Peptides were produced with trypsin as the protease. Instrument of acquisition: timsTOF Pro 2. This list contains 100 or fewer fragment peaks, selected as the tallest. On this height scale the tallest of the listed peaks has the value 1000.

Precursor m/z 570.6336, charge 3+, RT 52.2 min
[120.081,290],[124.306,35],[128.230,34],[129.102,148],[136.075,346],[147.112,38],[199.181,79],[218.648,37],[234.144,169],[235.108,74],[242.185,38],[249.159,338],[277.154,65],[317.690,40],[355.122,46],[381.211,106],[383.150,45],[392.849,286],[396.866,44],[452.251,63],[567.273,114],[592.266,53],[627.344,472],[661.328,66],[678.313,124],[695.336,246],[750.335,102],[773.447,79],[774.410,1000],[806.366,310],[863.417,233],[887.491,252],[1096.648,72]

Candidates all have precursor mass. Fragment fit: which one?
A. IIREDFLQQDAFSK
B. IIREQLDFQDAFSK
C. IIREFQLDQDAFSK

Answer: A (IIREDFLQQDAFSK). Match counts for b and y ions: 9 for A, 6 for B and 6 for C.

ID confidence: 0.99
Assigned peaks: {"120.081": "Imm-F", "129.102": "y1-H2O", "147.112": "y1", "199.181": "a2", "234.144": "y2", "235.108": "int. FS", "381.211": "y3", "452.251": "y4", "567.273": "y5", "627.344": "b5", "678.313": "y6-NH3", "695.336": "y6", "774.410": "b6", "806.366": "y7-NH3", "887.491": "b7"}